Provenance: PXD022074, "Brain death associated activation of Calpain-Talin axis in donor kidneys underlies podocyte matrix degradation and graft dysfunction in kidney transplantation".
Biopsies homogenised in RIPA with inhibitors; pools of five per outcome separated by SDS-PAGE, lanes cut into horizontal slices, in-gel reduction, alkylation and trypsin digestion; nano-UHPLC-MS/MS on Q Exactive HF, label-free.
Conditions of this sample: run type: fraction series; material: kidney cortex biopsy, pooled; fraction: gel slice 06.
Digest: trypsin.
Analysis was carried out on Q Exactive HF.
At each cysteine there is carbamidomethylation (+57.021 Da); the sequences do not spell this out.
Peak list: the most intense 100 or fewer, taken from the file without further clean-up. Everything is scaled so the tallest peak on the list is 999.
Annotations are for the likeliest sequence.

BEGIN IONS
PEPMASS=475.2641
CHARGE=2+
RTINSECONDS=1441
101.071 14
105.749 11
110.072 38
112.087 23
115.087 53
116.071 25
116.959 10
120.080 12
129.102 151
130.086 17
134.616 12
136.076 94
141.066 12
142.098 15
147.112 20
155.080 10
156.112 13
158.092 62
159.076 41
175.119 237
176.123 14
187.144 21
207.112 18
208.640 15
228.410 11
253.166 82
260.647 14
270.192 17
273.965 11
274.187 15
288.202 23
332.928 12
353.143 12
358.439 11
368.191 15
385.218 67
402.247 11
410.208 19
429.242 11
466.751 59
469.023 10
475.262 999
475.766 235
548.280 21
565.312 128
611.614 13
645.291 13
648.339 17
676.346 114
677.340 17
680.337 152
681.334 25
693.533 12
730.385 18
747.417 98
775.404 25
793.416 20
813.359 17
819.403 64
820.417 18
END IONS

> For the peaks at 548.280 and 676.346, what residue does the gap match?
The gap is 128.066, which matches glutamine (Q), residue mass 128.059.

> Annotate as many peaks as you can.
175.119 y1, 274.187 y2, 402.247 y3, 565.312 y4, 680.337 y5, 270.192 b2, 385.218 b3, 548.280 b4, 676.346 b5, 775.404 b6, 158.092 y1-NH3, 819.403 y6-NH3, 410.208 y6-NH3++, 253.166 b2-NH3, 368.191 b3-NH3, 747.417 a6, 466.751 parent-NH3++, 475.262 parent++, 101.071 imm(Q), 112.087 imm(R-NH3), 136.076 imm(Y), 176.123 y1 13C, 475.766 parent++ 13C, 681.334 y5 13C

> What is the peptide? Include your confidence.
LRDYQVR (99%)

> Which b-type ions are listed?
b2, b3, b4, b5 and b6.